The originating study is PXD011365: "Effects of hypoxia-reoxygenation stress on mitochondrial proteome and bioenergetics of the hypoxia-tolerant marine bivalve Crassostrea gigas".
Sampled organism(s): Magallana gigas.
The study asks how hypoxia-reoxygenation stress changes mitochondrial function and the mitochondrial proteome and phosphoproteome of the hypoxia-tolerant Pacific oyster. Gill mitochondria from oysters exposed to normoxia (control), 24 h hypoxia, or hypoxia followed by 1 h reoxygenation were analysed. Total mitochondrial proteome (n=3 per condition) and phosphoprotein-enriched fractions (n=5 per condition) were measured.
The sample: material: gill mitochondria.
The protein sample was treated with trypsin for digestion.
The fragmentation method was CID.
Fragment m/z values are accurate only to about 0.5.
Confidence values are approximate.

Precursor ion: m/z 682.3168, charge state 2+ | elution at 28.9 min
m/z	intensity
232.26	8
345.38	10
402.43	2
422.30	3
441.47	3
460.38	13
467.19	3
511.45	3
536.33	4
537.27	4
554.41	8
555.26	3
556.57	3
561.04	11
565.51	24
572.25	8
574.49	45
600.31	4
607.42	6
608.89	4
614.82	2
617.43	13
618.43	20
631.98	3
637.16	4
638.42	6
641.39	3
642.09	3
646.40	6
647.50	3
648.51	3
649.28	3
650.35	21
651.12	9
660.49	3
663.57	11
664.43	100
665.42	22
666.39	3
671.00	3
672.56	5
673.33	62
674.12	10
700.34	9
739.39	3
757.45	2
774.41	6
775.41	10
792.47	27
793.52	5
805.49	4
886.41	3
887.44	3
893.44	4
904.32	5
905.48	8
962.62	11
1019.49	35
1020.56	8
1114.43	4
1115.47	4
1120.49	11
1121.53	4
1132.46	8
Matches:
* TDQGGLQGM(+15.99)DLGR | 99%
Modified residues: oxidation on M9
Molecular formula: C53H90N18O22S
Calculated monoisotopic mass: 1362.6198 Da
Error: -0.5 ppm
Explained intensity: 68%
Backbone bonds with an ion: 9 of 12
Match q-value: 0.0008
Neutral mass: 1362.619 Da
Stretches of unproven order: Q3-G4, D10-L11, G12-R13
Assigned peaks: 232.26 -> y2, 460.38 -> y4, 607.42 -> y5, 664.43 -> y6, 792.47 -> y7, 905.48 -> y8, 962.62 -> y9, 574.49 -> y11(2+), 631.98 -> y12(2+), 402.43 -> b4, 572.25 -> b6, 700.34 -> b7, 757.45 -> b8, 1132.46 -> b11, 646.40 -> y6-H2O, 774.41 -> y7-H2O, 775.41 -> y7-NH3, 565.51 -> y11-H2O(2+), 554.41 -> b6-H2O, 739.39 -> b8-H2O, 886.41 -> b9-H2O, 1115.47 -> b11-NH3, 345.38 -> y3 or b3, 1019.49 -> y10 or b10, 673.33 -> prec-H2O(2+), 665.42 -> y6 isotope, 793.52 -> y7 isotope